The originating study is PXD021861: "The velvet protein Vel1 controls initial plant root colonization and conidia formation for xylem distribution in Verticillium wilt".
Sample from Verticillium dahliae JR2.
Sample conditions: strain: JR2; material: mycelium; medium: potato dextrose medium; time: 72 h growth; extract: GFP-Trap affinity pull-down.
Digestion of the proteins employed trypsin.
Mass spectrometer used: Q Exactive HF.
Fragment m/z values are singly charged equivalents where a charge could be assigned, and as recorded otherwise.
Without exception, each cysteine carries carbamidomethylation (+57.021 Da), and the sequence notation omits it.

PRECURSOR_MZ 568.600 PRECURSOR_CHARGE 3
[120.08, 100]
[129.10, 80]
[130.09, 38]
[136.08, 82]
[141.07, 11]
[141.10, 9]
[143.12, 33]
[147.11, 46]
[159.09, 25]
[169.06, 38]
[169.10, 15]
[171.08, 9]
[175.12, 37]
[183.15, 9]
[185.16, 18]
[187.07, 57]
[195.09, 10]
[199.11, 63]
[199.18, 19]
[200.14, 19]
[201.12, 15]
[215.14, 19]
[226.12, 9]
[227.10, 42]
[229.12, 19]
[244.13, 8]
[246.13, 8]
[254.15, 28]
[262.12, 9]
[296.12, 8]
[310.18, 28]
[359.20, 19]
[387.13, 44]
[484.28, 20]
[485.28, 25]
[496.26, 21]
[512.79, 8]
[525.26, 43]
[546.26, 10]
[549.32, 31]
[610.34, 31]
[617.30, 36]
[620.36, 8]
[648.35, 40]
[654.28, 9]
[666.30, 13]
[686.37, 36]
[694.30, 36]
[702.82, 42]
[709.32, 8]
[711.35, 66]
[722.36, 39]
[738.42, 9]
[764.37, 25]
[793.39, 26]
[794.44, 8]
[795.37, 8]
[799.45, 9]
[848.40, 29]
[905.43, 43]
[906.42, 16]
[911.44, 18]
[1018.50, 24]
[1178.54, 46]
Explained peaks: {"147.11": "y1", "310.18": "y2", "525.26": "y5", "711.35": "y6", "848.40": "y7", "905.43": "y8", "1018.50": "y9", "1178.54": "y10", "654.28": "y11^2", "702.82": "y12^2", "187.07": "b2", "129.10": "y1-H2O", "130.09": "y1-NH3", "694.30": "y12-NH3^2", "169.06": "b2-H2O", "387.13": "int PEC", "136.08": "Y immonium", "159.09": "W immonium"}
Best match: EGIPECLGHWGGTYK
ID confidence: 99%
Modifications: only the fixed ones
Formula: C76H110N20O23S
Intensity explained: 44%
Order not shown by the fragments: E1-G2, G11-T13